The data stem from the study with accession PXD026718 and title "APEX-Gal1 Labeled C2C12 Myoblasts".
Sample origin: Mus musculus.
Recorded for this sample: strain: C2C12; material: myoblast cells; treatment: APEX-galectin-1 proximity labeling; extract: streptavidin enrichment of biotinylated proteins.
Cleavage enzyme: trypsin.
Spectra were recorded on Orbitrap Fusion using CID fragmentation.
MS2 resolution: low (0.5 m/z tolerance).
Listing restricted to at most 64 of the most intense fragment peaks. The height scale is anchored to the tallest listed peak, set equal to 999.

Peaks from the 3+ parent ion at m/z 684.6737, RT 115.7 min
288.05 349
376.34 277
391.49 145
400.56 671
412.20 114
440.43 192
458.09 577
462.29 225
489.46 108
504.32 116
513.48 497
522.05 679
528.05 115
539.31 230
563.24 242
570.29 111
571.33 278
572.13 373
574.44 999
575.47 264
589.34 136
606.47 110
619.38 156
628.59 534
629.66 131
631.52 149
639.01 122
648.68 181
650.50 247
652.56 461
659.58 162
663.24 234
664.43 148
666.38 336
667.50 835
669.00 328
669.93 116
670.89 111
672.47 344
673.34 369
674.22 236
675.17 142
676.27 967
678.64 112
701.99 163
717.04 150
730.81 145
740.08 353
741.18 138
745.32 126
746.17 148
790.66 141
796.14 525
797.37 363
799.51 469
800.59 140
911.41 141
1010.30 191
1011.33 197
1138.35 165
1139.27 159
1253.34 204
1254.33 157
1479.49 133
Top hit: GC(+57.02)PFTSFNVQDPQPTK(+229.16)
Estimated confidence: 99%
Modifications: carbamidomethylation on C2 and a TMT 6/10/11-plex tag on K16
Error: +0.4 ppm
Intensity explained: 44%
Bond coverage: 11 of 15
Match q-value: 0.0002
Protein: Prostaglandin G/H synthase 2 (Ptgs2, Q05769)
Location: 560-575
Protein's organism: Mus musculus
Fragment annotation: 376.34 (y1), 400.56 (y5^2+), 458.09 (y6^2+), 462.29 (b4), 522.05 (y7^2+), 563.24 (b5), 571.33 (y8^2+), 574.44 (y3), 575.47 (y3 isotope), 628.59 (y9^2+), 676.27 (b12^2+), 701.99 (y10^2+), 740.08 (b13^2+), 745.32 (y11^2+), 796.14 (y12^2+), 799.51 (y5), 800.59 (y5 isotope), 911.41 (b8)